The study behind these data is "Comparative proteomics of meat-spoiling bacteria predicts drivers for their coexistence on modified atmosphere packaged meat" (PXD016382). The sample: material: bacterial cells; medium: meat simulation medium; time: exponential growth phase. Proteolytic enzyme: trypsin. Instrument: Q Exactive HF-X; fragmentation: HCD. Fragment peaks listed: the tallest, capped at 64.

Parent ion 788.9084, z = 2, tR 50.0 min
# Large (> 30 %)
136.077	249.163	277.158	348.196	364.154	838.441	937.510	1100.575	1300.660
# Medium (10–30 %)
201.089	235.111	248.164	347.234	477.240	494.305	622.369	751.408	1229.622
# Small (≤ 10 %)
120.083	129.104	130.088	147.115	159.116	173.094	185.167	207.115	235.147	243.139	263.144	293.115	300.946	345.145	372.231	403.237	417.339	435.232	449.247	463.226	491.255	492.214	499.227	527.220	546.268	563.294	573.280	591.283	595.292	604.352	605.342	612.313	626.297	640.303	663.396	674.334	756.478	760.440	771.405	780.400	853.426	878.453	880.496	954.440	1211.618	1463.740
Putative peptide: LYAEYVSEQFVTK (almost certain)
Elemental formula: C74H109N15O23
Monoisotopic mass: 1575.7821 Da
Mass error: +12.8 ppm
Backbone bonds with an ion: 11 of 12
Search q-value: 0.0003
Labelled peaks: Imm-F (120.083), y1-H2O (129.104), y1-NH3 (130.088), Imm-Y (136.077), y1 (147.115), int(AE-CO) (173.094), int(AE) (201.089), int(YA-CO) (207.115), int(YA) (235.111), int(YV-CO) (235.147), y2 (248.164), a2 (249.163), int(YV) (263.144), b2 (277.158), int(EY) (293.115), int(SEQ) (345.145), y3 (347.234), b3 (348.196), int(YAE) (364.154), a4 (449.247), int(AEYV) (463.226), b4 (477.240), int(SEQF) (492.214), y4 (494.305), int(YAEY) (527.220), y5-H2O (604.352), y5-NH3 (605.342), a5 (612.313), y5 (622.369), b5 (640.303), y6 (751.408), parent-NH3++ (780.400), y7 (838.441), y8 (937.510), y9 (1100.575), y10-H2O (1211.618), y10 (1229.622), y11 (1300.660)